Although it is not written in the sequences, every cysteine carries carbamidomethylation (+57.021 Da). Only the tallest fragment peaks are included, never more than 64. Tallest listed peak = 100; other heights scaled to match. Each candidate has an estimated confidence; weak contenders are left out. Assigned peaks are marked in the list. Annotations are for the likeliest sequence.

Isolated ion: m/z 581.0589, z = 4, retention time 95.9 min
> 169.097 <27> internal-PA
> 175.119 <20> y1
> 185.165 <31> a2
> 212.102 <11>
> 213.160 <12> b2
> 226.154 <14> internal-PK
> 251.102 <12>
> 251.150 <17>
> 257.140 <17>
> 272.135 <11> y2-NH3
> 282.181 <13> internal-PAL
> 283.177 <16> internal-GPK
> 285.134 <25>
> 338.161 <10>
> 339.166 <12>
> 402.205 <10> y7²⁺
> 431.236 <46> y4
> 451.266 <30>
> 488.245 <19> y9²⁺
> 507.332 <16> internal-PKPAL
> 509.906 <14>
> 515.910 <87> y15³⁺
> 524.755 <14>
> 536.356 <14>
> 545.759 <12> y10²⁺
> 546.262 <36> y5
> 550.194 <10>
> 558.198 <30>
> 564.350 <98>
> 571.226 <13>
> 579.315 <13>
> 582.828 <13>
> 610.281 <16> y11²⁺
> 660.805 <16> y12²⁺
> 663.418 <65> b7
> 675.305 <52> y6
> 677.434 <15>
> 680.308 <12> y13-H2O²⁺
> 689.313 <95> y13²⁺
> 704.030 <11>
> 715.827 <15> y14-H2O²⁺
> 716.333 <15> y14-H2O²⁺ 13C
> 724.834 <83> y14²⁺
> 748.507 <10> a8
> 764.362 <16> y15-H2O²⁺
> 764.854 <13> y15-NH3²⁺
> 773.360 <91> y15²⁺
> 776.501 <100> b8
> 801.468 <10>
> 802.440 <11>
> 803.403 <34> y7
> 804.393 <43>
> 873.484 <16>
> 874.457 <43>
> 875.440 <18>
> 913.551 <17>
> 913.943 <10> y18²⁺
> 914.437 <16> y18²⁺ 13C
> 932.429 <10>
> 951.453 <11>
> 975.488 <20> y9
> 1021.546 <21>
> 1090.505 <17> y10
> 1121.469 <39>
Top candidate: VLGPKPALPAGTEDTAKEDAANR
P(correct): 99%
Other possibilities: nothing close
Modified residues: none | Monoisotopic mass: 2320.2023 Da | Mass error: +1.8 ppm | Backbone bonds with an ion: 15 of 22 | Protein: Gelsolin (GSN, P06396) | Protein's organism: Homo sapiens | Residues the ladder does not order: V1-L2, G3-K5, P6-A7, T15-A16, A20-N22

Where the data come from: In terms of species, the sample is from Homo sapiens. The sample: material: peripheral blood mononuclear cell nuclear extract; treatment: none (nuclear proteome); extract: nuclear extract, FASP digest; method: label-free, UPS2 spike-in. Peptide fragmentation: HCD.